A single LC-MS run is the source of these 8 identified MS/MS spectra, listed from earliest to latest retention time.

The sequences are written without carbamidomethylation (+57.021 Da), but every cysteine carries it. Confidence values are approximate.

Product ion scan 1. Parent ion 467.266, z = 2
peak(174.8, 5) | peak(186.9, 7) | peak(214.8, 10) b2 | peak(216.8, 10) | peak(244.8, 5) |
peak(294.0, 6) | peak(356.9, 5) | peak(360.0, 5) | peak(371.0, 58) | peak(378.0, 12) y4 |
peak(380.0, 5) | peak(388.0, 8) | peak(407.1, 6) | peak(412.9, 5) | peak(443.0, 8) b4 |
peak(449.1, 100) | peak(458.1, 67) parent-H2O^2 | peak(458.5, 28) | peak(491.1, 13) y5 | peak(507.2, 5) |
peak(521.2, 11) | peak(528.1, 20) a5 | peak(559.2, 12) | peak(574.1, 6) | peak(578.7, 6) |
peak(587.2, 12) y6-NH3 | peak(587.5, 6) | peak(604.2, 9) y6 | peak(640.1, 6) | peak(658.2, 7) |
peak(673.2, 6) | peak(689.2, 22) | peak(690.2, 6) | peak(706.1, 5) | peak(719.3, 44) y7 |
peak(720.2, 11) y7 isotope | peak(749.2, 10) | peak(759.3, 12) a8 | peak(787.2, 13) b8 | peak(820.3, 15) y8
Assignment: ITDLISSGK
Confidence: very high, 98%
Modifications: none | Order not fixed by the main ion series: S6-G8

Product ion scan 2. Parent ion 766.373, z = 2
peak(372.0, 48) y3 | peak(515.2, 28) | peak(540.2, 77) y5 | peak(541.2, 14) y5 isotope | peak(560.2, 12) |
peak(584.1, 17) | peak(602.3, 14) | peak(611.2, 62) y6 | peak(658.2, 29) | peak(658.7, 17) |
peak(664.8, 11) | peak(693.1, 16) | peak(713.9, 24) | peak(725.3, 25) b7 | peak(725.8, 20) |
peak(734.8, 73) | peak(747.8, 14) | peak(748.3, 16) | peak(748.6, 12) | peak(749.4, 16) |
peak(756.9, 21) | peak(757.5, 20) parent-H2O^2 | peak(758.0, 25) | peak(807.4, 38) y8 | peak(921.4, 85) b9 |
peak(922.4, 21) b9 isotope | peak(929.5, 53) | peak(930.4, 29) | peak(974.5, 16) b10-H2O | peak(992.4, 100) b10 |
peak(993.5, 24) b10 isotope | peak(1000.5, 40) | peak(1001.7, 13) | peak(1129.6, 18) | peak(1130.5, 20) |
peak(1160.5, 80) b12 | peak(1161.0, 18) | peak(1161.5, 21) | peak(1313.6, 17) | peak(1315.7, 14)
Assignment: QPEPGSEPVAPAPQQ
Confidence: high, 90%
Modifications: none | Order not fixed by the main ion series: Q1-E7, P8-V9, P11-A12, P13-Q15

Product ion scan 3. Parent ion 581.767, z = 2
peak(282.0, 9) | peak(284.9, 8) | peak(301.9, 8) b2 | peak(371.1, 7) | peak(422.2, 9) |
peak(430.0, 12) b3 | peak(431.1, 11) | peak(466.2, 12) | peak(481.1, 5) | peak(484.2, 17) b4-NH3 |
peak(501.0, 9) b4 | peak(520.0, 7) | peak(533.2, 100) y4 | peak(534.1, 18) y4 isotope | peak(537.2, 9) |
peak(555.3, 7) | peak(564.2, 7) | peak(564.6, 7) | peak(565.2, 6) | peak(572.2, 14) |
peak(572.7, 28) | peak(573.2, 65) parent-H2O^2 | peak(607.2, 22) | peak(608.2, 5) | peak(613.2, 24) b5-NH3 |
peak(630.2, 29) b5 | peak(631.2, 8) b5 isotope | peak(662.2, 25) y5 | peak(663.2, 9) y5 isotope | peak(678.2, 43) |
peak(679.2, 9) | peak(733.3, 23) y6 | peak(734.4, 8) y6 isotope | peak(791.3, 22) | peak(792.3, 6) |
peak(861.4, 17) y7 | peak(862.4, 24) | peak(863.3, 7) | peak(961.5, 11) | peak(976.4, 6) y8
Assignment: WDQAEPNFR
Confidence: very high, 99%
Modifications: none | Order not fixed by the main ion series: P6-R9

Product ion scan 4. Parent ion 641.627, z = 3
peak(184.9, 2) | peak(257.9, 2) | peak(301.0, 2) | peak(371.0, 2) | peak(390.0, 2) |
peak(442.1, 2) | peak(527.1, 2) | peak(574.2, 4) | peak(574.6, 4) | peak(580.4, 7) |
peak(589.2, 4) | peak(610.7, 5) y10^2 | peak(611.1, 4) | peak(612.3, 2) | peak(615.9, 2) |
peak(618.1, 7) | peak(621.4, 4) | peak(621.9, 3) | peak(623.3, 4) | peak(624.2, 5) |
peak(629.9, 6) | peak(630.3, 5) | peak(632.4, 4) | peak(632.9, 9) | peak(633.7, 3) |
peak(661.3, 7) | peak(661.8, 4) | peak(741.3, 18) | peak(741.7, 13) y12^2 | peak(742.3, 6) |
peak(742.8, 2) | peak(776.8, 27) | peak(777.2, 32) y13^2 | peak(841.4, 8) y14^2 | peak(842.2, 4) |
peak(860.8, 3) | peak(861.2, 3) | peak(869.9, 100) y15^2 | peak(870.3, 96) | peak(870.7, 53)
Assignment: ALGEACTPSYDRPDGWK
Confidence: high, 90%
Modifications: only the fixed ones | Order not fixed by the main ion series: A1-L2, C6-T7, P8-K17

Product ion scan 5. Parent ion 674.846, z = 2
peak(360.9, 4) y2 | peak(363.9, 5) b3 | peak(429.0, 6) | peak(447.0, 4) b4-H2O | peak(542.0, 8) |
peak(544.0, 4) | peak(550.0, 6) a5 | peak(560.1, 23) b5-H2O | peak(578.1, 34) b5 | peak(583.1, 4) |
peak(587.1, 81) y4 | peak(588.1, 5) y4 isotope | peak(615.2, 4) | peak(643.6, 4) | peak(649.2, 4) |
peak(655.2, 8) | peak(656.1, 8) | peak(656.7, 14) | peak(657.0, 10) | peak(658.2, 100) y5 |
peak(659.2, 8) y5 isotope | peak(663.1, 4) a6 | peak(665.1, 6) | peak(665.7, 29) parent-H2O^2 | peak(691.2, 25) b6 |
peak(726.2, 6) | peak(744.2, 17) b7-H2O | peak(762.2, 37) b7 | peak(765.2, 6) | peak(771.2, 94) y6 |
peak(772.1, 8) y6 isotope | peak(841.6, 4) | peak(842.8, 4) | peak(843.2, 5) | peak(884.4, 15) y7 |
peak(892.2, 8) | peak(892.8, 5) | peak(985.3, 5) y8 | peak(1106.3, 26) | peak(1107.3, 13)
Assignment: FDTTLIAPEWR
Confidence: very high, 99%
Modifications: none | Order not fixed by the main ion series: F1-T3, P8-E9, W10-R11

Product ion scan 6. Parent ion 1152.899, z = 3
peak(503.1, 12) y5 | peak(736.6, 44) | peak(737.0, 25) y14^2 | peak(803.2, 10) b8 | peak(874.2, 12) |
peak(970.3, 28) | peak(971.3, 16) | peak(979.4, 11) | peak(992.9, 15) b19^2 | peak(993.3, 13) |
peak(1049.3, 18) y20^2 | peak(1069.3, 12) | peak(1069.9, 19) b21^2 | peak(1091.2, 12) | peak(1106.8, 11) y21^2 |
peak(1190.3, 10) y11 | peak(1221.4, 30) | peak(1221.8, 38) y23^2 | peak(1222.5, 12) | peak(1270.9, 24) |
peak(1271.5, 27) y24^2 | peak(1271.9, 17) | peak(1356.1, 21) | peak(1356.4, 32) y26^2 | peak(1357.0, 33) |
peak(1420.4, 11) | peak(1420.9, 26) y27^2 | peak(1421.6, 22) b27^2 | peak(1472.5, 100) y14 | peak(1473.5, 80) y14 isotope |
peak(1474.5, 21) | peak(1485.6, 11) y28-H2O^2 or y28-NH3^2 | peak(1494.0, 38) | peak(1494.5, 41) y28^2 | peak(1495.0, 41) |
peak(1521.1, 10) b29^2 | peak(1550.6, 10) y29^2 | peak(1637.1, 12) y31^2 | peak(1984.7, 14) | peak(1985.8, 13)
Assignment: IAGDIFEGLVTEDAKDNPVPGQAESWTISPDGK
Confidence: high, 90%
Modifications: none | Order not fixed by the main ion series: I1-A2, G3-D4, T11-E12, A14-V19, P20-G21, A23-T27, P30-K33

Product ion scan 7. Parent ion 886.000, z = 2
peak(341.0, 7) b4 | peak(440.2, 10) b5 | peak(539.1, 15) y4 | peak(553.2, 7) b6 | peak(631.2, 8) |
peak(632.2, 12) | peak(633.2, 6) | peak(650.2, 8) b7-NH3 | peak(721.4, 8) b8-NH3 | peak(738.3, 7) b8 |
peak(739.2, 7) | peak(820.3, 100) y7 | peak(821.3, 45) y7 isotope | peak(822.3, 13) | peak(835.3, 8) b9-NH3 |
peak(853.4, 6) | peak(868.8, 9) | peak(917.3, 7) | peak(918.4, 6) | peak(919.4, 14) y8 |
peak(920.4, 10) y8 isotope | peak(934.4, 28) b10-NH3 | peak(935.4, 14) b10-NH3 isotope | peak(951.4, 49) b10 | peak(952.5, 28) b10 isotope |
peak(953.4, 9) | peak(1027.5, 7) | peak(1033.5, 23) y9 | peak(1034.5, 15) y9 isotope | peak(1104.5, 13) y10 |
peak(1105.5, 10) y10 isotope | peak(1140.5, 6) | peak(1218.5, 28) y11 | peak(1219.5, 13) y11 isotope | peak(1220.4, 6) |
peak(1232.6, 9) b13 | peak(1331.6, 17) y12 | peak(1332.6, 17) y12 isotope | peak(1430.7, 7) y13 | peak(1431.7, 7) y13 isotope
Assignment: GIAVVINANVPLANMFK
Confidence: very high, 99%
Modifications: none | Order not fixed by the main ion series: G1-V4, P11-A13, N14-K17

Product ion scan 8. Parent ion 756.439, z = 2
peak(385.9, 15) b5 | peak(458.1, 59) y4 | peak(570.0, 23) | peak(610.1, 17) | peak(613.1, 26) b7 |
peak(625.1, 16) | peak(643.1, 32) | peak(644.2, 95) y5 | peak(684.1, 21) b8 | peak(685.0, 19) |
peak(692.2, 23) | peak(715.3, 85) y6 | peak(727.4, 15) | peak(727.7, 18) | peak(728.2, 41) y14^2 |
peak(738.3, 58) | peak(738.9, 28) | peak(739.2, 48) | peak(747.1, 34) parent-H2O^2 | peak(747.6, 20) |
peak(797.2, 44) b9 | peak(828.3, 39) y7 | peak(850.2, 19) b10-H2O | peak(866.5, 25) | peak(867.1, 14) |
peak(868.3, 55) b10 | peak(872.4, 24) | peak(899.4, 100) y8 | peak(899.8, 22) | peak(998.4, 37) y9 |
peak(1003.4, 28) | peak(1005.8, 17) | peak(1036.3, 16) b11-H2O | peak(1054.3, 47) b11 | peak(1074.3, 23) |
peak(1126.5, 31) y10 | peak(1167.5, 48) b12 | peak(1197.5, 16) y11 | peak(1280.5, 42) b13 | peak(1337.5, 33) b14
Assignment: GVSAAQVALAWLIGR
Confidence: very high, 99%
Modifications: none | Order not fixed by the main ion series: V2-A4

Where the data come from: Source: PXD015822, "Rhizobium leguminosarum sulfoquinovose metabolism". The material is from Rhizobium cf. leguminosarum. Sample conditions: material: whole cell lysate; treatment: sulfoquinovose. Cleavage enzyme: trypsin. The peptide ions were fragmented by CID; the mass spectrometer was LTQ Orbitrap Elite. Fragment m/z values are accurate only to about 0.5.